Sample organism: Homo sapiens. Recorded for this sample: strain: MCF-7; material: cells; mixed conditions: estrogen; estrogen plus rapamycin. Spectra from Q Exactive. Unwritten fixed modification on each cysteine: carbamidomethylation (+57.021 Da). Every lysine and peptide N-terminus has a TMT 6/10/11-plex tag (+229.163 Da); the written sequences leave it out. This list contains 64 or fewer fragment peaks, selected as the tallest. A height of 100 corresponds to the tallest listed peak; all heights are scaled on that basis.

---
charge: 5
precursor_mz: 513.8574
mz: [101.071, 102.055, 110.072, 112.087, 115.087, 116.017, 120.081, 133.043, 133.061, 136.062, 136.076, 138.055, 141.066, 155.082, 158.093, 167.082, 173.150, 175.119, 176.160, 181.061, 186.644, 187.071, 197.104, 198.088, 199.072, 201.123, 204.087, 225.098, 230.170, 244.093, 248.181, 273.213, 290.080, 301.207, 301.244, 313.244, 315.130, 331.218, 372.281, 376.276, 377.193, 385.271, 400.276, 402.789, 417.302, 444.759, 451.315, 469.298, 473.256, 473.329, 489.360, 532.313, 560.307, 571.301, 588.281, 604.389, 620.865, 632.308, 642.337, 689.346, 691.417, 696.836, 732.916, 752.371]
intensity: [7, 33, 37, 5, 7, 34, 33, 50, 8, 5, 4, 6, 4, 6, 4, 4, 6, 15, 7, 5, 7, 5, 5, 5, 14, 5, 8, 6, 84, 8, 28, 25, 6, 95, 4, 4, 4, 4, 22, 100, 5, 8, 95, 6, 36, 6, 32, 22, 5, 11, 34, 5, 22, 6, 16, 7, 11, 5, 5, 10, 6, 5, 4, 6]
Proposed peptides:
#1 AVCEADQSHGGPRS[Phospho]LSDIK | 55%
#2 AVCEADQS[Phospho]HGGPRSLSDIK | 35%
#3 AVCEADQSHGGPRSLS[Phospho]DIK | 10%
Localization is not certain.
Taxon: Homo sapiens
Peaks accounted for (top candidate): 376.276 y1 | 400.276 b2 | 301.207 b1 | 230.170 tag ion | 133.043 imm. C(cam) | 110.072 imm. H | 489.360 y2 | 102.055 imm. E | 273.213 a1 | 560.307 b3 | 372.281 a2 | 620.865 y10-H3PO4^2 | 689.346 b4 | 244.093 internal-DQ | 101.071 imm. Q | 604.389 y3 | 155.082 internal-GP | 691.417 y4 | 290.080 internal-CE | 225.098 internal-SH | 532.313 a3 | 187.071 internal-AD | 112.087 imm. R-NH3 | 201.123 internal-LS | 197.104 internal-SH-CO | 732.916 y12-H3PO4^2 | 315.130 internal-ADQ